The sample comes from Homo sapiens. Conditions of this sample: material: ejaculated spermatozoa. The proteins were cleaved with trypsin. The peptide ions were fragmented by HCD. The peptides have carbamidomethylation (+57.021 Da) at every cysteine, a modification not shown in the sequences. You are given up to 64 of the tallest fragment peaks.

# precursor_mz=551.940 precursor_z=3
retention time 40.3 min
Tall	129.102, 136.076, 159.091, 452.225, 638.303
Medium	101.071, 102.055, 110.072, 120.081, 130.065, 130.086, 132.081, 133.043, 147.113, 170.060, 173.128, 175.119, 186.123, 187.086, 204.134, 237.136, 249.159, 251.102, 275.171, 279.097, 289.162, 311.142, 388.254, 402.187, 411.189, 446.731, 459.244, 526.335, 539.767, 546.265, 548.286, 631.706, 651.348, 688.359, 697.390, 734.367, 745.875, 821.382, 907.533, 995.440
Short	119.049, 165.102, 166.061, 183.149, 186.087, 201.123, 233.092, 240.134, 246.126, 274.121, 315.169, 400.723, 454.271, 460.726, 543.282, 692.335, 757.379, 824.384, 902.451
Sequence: YDERKEVWCLAGK (confident)
Mods: only the fixed ones
Molecular formula: C73H112N20O22S
Calculated monoisotopic mass: 1652.7981 Da
Backbone bonds with an ion: 10 of 12
Protein match: Calicin (CCIN, Q13939)
Measured neutral mass: 1652.798 Da
Order taken from the database: E3-K5
Assignments: {"102.055": "Imm-E", "129.102": "y1-H2O", "130.086": "y1-NH3", "133.043": "Imm-C(cam)", "136.076": "Imm-Y", "147.113": "y1", "159.091": "Imm-W", "186.123": "y2-H2O", "204.134": "y2", "246.126": "int CL-CO", "251.102": "a2", "274.121": "int CL", "275.171": "y3", "279.097": "b2", "388.254": "y4", "402.187": "b6-H2O²⁺", "411.189": "b6²⁺", "459.244": "y11³⁺", "460.726": "b7²⁺", "546.265": "precursor-NH3³⁺", "548.286": "y5", "688.359": "y11²⁺", "692.335": "b5", "734.367": "y6", "745.875": "y12²⁺", "821.382": "b6"}